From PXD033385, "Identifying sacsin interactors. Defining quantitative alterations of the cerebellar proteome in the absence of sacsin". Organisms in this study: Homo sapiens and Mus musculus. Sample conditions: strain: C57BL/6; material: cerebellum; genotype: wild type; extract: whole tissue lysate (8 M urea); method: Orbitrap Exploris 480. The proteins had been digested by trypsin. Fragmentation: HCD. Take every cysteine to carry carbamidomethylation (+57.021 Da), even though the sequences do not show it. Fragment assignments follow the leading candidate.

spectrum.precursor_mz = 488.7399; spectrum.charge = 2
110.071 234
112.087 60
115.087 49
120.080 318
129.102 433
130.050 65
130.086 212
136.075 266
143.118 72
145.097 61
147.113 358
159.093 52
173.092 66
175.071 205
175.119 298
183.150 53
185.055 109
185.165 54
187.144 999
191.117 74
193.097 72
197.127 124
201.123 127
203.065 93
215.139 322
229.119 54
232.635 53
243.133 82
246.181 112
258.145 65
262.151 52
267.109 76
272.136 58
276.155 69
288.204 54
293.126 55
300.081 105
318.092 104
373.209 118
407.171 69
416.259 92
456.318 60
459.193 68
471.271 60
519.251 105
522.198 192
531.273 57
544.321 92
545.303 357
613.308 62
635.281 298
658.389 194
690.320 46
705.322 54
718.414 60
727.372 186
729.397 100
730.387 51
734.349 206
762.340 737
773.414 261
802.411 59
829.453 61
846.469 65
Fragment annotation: 147.113: y1 +K, 276.155: y2 +E, 519.251: y4 +GW, 705.322: y6 +GE, 762.340: y7 +G, 215.139: b2 +TL, 129.102: y1-H2O, 130.086: y1-NH3, 258.145: y2-H2O, 197.127: b2-H2O, 187.144: a2, 159.093: imm(W)
Best hit: TLGGEGWEK
Assignment confidence: 0.99
Alternative assignments: n/a
Modifications: none
Calculated mass: 975.4662 Da
Share of listed intensity explained: 37%
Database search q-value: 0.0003
Protein: FAD synthase (Flad1, Q8R123)
Protein positions: 116-124
Residues the ladder does not order: T1-L2, G4-E5, G6-W7